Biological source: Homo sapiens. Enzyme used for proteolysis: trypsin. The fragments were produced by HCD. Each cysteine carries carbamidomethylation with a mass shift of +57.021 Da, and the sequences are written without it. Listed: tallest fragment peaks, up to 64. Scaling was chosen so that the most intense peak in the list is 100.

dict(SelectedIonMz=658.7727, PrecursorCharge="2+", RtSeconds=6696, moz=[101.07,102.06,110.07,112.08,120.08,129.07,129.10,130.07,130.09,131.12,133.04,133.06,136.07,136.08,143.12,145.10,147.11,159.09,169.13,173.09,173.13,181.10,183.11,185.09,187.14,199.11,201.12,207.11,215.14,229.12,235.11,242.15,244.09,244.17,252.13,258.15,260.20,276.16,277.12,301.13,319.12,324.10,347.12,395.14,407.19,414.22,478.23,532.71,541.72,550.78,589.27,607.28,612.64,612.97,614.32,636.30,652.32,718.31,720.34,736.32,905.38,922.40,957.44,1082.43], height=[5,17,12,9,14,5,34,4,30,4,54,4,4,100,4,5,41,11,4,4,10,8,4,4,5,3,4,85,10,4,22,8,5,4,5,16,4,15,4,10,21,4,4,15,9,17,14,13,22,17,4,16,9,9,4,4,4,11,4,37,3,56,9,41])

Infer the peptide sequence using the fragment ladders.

The neutral mass calculated from the precursor m/z 658.7727 and charge 2+ is 1315.531 Da.

Reading from the C-terminal end, the y series starts at water plus a proton (19.018):
y1 147.11: +128.09 = K
y2 276.16: +129.05 = E
y3 407.19: +131.03 = M
y4 478.23: +71.04 = A
y5 607.28: +129.05 = E
y6 736.32: +129.04 = E
y7 922.40: +186.08 = W
y8 1082.43: +160.03 = C(+57.02)
Spacing between the final y ion and MH+: 234.11 = a gap, perhaps A + Y, or F + S, or H + P

Take a proton (1.007) as the start and read the b series from the N-terminus:
b2 235.11: +234.10 = a gap, perhaps A + Y, or F + S, or H + P
b3 395.14: +160.03 = C(+57.02)

These steps get as far as [234.10 Da]CWEEAMEK, leaving the gaps open.

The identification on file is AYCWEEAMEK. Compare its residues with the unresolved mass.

AY accounts for the 234.10 gap (calc. 234.100).
Peptide mass: 1315.521 Da (calculated).

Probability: 0.99
Labelled peaks:
mz,ion
102.06,imm(E)
129.10,y1-18
130.09,y1-17
133.04,imm(C(cam))
136.08,imm(Y)
147.11,y1
159.09,imm(W)
207.11,a2
235.11,b2
258.15,y2-18
276.16,y2
324.10,internal-YC
395.14,b3
407.19,y3
478.23,y4
532.71,y8-18^2
541.72,y8^2
589.27,y5-18
607.28,y5
718.31,y6-18
736.32,y6
922.40,y7
1082.43,y8